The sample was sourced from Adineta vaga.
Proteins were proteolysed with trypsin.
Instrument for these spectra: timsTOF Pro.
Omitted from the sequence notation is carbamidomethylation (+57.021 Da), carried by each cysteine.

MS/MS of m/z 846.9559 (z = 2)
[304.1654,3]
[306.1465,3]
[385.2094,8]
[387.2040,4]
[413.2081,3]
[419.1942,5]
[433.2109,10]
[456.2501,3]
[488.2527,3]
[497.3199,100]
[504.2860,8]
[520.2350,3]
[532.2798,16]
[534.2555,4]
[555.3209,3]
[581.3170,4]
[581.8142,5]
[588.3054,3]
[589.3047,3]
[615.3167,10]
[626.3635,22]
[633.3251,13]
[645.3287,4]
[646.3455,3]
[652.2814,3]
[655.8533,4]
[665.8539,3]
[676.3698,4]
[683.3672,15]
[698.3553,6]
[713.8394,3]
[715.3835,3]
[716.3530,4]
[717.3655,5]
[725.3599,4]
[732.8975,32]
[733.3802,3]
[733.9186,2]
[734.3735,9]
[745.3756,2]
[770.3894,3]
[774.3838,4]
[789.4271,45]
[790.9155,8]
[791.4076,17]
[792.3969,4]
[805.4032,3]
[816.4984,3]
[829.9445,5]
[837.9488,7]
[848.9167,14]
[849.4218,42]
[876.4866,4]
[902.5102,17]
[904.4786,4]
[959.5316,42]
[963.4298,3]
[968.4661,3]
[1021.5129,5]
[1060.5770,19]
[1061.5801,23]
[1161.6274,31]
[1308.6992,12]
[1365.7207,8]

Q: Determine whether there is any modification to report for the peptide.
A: No reportable modification.

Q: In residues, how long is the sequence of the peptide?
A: 15 amino acid residues.

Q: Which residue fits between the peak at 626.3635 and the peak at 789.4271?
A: For a gap of 163.0636, the match is tyrosine (Y), with residue mass 163.0633.

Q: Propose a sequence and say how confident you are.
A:
#1 LDVGFTTGLYEPPKR (very high, 99%)

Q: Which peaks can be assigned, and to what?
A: {"y4": 497.3199, "y6": 789.4271, "y8": 959.5316, "y13(2+)": 732.8975, "y10": 1161.6274, "y9+i": 1061.5801, "y5": 626.3635, "y9": 1060.5770, "y7": 902.5102, "b5": 532.2798, "y12(2+)": 683.3672, "b6": 633.3251, "y11": 1308.6992, "b6-H2O": 615.3167, "b7": 734.3735, "b4": 385.2094, "a5": 504.2860, "y12": 1365.7207, "precursor-H2O(2+)": 837.9488, "y10(2+)+i": 581.8142, "internal DVGF": 419.1942, "a9": 876.4866, "y10(2+)": 581.3170, "b9": 904.4786, "internal GFT": 306.1465, "internal VGF": 304.1654, "y11-NH3(2+)": 646.3455}

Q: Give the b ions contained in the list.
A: b4, b5, b6, b7 and b9.

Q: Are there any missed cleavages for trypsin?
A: 1 left uncut: after K14.

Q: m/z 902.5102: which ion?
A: The peak at m/z 902.5102 is assigned to y7, which represents the last 7 residues (LYEPPKR), charge 1+.

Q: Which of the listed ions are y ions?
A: y4, y5, y6, y7, y8, y9, y10, y11, y12 and y13.